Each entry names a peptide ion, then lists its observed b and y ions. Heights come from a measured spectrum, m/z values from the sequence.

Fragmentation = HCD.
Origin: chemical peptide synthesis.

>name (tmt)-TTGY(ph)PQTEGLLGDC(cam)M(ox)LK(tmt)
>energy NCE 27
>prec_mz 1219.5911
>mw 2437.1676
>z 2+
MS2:
331.218;240 = b1
376.276;550 = y1
432.266;250 = b2
489.287;110 = b3
489.360;120 = y2
636.395;60 = y3
732.317;1000 = b4
796.426;670 = y4
853.936;50 = y13 2+
911.453;80 = y5
957.428;140 = b6
968.474;490 = y6
1054.486;60 = y16 2+
1081.558;200 = y7
1244.540;70 = b9
1251.664;400 = y9
1357.624;180 = b10
1380.706;80 = y10
1470.708;250 = b11
1642.756;390 = b13
1706.865;400 = y13
END

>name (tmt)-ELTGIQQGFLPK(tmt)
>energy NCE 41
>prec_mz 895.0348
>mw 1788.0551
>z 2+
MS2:
359.213;500 = b1
376.276;210 = y1
472.297;250 = b2
473.328;1000 = y2
573.345;210 = b3
586.413;90 = y3
630.366;490 = b4
733.481;20 = y4
743.450;270 = b5
790.502;60 = y5
871.509;170 = b6
918.561;20 = y6
999.567;80 = b7
1046.620;20 = y7
1056.589;120 = b8
1203.657;80 = b9
1316.741;20 = b10
1317.773;20 = y10
END

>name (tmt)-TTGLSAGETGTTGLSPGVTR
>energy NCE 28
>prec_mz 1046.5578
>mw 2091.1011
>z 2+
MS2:
175.119;140 = y1
331.218;290 = b1
432.257;210 = y4
489.287;110 = b3
529.309;460 = y5
602.371;380 = b4
616.341;310 = y6
689.403;350 = b5
760.440;310 = b6
786.447;150 = y8
817.462;100 = b7
887.495;110 = y9
946.504;330 = b8
1047.552;1000 = b9
1104.573;80 = b10
1146.611;360 = y12
1205.621;140 = b11
1332.675;310 = y14
1403.713;160 = y15
1476.774;240 = b14
1490.745;330 = y16
1563.806;170 = b15
1603.829;80 = y17
1761.898;110 = y19
END

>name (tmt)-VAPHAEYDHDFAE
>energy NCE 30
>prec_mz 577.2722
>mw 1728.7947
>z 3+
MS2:
148.060;250 = y1
219.098;214 = y2
317.697;750 = b4 2+
353.216;250 = b5 2+
366.166;71 = y3
400.276;429 = b2
417.737;250 = b6 2+
497.328;286 = b3
499.269;36 = b7 2+
556.782;357 = b8 2+
625.312;143 = b9 2+
634.387;107 = b4
682.825;1000 = b10 2+
733.279;71 = y6
756.359;250 = b11 2+
791.878;143 = b12 2+
896.342;36 = y7
997.530;36 = b7
1025.385;107 = y8
1096.422;143 = y9
1112.557;71 = b8
END

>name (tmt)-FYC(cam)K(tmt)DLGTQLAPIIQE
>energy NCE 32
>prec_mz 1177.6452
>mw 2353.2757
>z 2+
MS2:
276.119;210 = y2
377.239;90 = b1
389.203;240 = y3
540.302;40 = b2
599.340;620 = y5
670.377;100 = y6
722.389;80 = b8 2+
786.418;460 = b9 2+
842.960;470 = b10 2+
878.479;1000 = b11 2+
927.005;90 = b12 2+
983.547;140 = b13 2+
1057.590;40 = b4
1172.617;100 = b5
1285.702;30 = b6
1342.723;20 = b7
1755.950;50 = b11
END

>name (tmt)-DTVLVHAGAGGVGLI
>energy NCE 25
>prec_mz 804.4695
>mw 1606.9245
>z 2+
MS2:
302.207;10 = y3
345.197;30 = b1
458.297;10 = y5
483.285;30 = b7 2+
511.795;40 = b8 2+
515.319;30 = y6
545.313;20 = b3
547.314;120 = b9 2+
575.825;110 = b10 2+
586.356;20 = y7
604.335;260 = b11 2+
643.377;60 = y8
653.869;670 = b12 2+
658.397;50 = b4
682.380;530 = b13 2+
714.414;70 = y9
738.922;1000 = b14 2+
757.466;160 = b5
851.473;90 = y10
894.525;120 = b6
950.542;20 = y11
965.562;70 = b7
1022.583;20 = b8
1063.626;10 = y12
1093.620;40 = b9
1150.642;20 = b10
1263.742;20 = y14
END

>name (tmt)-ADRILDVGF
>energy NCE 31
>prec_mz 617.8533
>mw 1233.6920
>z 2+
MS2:
166.086;60 = y1
223.108;90 = y2
301.207;10 = b1
322.176;10 = y3
343.213;10 = b4 2+
399.755;50 = b5 2+
416.234;90 = b2
457.269;1000 = b6 2+
506.803;140 = b7 2+
535.314;130 = b8 2+
572.335;20 = b3
819.472;80 = y7
913.530;60 = b6
934.499;20 = y8
1012.599;20 = b7
1069.620;30 = b8
END

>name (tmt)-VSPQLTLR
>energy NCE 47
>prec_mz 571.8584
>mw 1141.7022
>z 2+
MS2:
175.119;1000 = y1
288.203;150 = y2
329.239;530 = b1
389.251;80 = y3
416.271;950 = b2
502.335;80 = y4
513.323;30 = b3
630.393;40 = y5
641.382;670 = b4
727.446;210 = y6
754.466;140 = b5
814.478;190 = y7
855.514;50 = b6
END

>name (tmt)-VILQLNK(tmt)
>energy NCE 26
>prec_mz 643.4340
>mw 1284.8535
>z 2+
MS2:
329.239;1000 = b1
376.276;250 = y1
442.323;760 = b2
479.318;20 = y6 2+
490.319;460 = y2
555.407;530 = b3
603.403;470 = y3
683.465;470 = b4
731.461;510 = y4
796.549;270 = b5
844.545;600 = y5
910.592;110 = b6
957.629;690 = y6
END

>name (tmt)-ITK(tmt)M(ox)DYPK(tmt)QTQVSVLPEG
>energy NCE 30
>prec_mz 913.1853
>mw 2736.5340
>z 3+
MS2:
205.082;40 = y2
302.135;1000 = y3
343.254;40 = b1
415.219;130 = y4
532.315;190 = b5 2+
613.846;30 = b6 2+
841.002;20 = b8 2+
955.555;20 = b10 2+
1019.584;40 = b11 2+
1063.622;50 = b5
1069.118;70 = b12 2+
1112.634;110 = b13 2+
1162.169;220 = b14 2+
1218.711;310 = b15 2+
END

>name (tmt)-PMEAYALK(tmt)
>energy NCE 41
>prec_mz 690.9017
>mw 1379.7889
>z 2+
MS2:
327.223;50 = b1
376.276;960 = y1
458.263;450 = b2
489.360;550 = y2
560.397;480 = y3
587.306;1000 = b3
658.343;750 = b4
723.460;270 = y4
821.406;580 = b5
892.444;420 = b6
923.540;90 = y6
1005.528;120 = b7
1054.580;60 = y7
END

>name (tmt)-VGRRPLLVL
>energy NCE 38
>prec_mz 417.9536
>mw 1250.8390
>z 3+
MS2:
132.102;676 = y1
231.170;294 = y2
271.684;88 = b3 2+
349.735;206 = b4 2+
386.260;59 = b2
398.261;206 = b5 2+
433.800;294 = y7 2+
454.803;1000 = b6 2+
462.311;29 = y8 2+
511.345;853 = b7 2+
542.361;88 = b3
560.879;88 = b8 2+
710.492;29 = y6
908.599;59 = b6
END

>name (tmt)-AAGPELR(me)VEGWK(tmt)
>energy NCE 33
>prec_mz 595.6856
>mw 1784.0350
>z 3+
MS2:
301.207;90 = b1
372.244;70 = b2
376.276;90 = y1
429.266;60 = b3
469.785;70 = b7 2+
509.306;10 = y6 2+
519.319;10 = b8 2+
562.355;50 = y2
565.848;1000 = y7 2+
583.840;150 = b9 2+
612.351;10 = b10 2+
619.377;220 = y3
655.361;490 = b5
678.896;30 = y9 2+
705.391;20 = b11 2+
707.406;50 = y10 2+
742.925;90 = y11 2+
748.419;90 = y4
768.445;50 = b6
847.488;70 = y5
END

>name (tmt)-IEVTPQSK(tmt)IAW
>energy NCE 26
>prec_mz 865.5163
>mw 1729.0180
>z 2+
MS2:
343.254;300 = b1
472.297;370 = b2
529.813;20 = y7 2+
571.365;350 = b3
671.411;350 = b8 2+
672.413;560 = b4
727.953;770 = b9 2+
746.476;40 = y4
763.471;1000 = b10 2+
833.508;80 = y5
897.524;50 = b6
961.567;20 = y6
984.556;30 = b7
1058.620;520 = y7
1159.667;240 = y8
1258.736;140 = y9
1387.778;200 = y10
END